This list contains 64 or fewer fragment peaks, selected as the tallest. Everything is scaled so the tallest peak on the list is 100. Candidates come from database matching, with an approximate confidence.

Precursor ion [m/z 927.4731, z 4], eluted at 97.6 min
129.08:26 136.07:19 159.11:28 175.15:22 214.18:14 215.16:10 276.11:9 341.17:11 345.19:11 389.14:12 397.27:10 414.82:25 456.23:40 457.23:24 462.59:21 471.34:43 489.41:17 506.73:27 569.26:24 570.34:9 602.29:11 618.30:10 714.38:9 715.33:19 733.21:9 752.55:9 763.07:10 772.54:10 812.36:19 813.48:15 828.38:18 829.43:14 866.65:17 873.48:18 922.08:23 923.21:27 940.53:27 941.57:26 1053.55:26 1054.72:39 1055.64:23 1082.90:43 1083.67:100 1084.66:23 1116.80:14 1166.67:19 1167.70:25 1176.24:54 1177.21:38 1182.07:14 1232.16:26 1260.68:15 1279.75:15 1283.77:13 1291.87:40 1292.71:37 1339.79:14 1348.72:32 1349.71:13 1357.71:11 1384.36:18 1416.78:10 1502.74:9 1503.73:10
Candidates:
* QIKDTGANLAICQWGFDDEANHLLLQNELPAIR	0.99
Modifications: none | Formula: C163H256N46O51S | Theoretical neutral mass: 3705.8573 Da | Bonds covered: 16 of 32 | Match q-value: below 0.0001 | Measured neutral mass: 3705.863 Da
Peak annotations: imm(W) = 159.11, y1+ = 175.15, a2+ = 214.18, y3-H2O+ = 341.17, b8++ = 414.82, y4+ = 456.23, b9++ = 471.34, b10++ = 506.73, y5+ = 569.26, y5+ M+1 = 570.34, b7+ = 714.38, y7+ = 812.36, b8+ = 828.38, y8+ = 940.53, y9+ or b19++ = 1053.55, y18++ = 1054.72, y19++ = 1082.90, y10+ = 1166.67, y20++ = 1176.24, y11+ = 1279.75, y22++ = 1291.87, b25++ = 1384.36, y12+ = 1416.78

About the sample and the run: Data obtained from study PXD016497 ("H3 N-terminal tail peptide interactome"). This sample is of Xenopus laevis origin. Sample details: material: egg extract; extract: biotinylated H3.3 N-terminal tail peptide pull-down, streptavidin beads. Cleaved with trypsin. How were the spectra acquired? On Orbitrap Fusion, using HCD. Low-resolution MS/MS; allow 0.5 m/z on fragment masses.